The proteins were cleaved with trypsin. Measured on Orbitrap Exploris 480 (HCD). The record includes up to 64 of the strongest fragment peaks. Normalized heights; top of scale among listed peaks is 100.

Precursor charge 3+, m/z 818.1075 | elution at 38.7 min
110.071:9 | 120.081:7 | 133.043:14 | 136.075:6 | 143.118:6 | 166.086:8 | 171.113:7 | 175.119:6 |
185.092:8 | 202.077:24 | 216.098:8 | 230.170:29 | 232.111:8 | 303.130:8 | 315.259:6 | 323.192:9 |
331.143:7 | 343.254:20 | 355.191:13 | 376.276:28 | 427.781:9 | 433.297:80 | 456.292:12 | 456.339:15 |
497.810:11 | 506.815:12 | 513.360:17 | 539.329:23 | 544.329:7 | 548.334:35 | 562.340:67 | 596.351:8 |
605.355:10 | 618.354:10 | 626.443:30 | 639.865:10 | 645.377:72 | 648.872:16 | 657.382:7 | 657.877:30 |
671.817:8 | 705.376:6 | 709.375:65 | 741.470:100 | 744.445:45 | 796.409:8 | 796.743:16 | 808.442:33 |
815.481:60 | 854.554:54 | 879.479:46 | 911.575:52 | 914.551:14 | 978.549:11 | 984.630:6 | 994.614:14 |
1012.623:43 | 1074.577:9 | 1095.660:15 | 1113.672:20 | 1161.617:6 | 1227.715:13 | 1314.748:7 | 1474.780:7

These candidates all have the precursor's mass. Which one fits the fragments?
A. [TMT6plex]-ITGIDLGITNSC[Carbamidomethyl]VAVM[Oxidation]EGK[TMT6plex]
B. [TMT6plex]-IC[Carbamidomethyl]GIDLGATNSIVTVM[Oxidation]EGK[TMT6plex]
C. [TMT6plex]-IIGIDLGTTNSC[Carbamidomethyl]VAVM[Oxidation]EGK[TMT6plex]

The answer is C, [TMT6plex]-IIGIDLGTTNSC[Carbamidomethyl]VAVM[Oxidation]EGK[TMT6plex].

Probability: 99%
Assigned peaks:
741.470	b5
433.297	y2
645.377	y4-CH4SO
562.340	y3
709.375	y4
815.481	y6-CH4SO
854.554	b6
911.575	b7
879.479	y6
744.445	y5-CH4SO
1012.623	b8
808.442	y5
626.443	b4
230.170	intact tag
376.276	y1
1113.672	b9
343.254	b1
513.360	b3
456.339	b2
1095.660	b9-H2O
133.043	immonium C(cam)
994.614	b8-H2O
914.551	y7-CH4SO
1227.715	b10
355.191	y4++
978.549	y7
1074.577	y8-CH4SO
323.192	y4-CH4SO++
303.130	internal TNS
216.098	internal TN
1314.748	b11
544.329	y3-H2O
171.113	internal IG
1474.780	b12
331.143	internal C[Carbamidomethyl]VA
1161.617	y9-CH4SO
143.118	internal IG-CO
984.630	a8
315.259	a1